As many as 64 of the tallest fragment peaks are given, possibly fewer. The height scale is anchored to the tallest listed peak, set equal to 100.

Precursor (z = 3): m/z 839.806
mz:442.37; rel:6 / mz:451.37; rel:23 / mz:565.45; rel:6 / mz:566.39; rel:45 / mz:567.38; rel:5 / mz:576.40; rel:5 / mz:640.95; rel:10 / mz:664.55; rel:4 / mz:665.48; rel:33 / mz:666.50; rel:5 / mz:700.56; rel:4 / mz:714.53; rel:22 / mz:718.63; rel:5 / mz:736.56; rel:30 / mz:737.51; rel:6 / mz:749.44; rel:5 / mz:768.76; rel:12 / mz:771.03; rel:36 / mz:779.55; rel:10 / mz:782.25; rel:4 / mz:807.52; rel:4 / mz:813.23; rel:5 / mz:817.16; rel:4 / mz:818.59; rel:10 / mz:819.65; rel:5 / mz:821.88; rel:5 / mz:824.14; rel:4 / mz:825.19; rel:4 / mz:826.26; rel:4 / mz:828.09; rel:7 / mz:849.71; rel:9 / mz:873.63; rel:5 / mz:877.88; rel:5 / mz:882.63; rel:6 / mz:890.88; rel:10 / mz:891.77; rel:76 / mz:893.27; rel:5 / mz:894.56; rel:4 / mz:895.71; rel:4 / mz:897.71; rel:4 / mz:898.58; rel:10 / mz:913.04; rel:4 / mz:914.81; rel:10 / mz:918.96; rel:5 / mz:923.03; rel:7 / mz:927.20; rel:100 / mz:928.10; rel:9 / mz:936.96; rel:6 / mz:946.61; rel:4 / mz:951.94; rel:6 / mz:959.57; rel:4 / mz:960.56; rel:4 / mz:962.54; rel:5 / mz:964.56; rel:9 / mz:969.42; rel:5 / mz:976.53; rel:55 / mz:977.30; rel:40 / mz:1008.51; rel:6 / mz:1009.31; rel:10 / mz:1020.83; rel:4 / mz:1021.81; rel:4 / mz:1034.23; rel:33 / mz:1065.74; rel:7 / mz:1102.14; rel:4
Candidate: [TMTpro]-HPAGQQLDEFLQLAVDK[TMTpro], 99%
Chemical formula: C101[13C]14H183N25[15N]4O33 | Backbone bonds with an ion: 10 of 16 | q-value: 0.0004 | Species: Homo sapiens | Observed mass: 2516.396 Da | Residues whose order the peaks leave open: P2-D8
Labelled peaks: 442.37 (b1), 451.37 (y1), 566.39 (y2), 567.38 (y2 isotope), 576.40 (b8 2+), 640.95 (b9 2+), 665.48 (y3), 666.50 (y3 isotope), 714.53 (b10 2+), 736.56 (y4), 737.51 (y4 isotope), 771.03 (b11 2+), 849.71 (y5), 891.77 (b13 2+), 927.20 (b14 2+), 976.53 (b15 2+), 1034.23 (b16 2+)

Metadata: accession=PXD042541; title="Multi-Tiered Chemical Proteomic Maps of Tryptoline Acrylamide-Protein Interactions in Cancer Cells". The analysed material came from Homo sapiens. Conditions of this sample: strain: Ramos; material: cells. Proteins were proteolysed with trypsin. Fragmentation was carried out by CID. Fragment masses are of low resolution, good to about 0.5 m/z.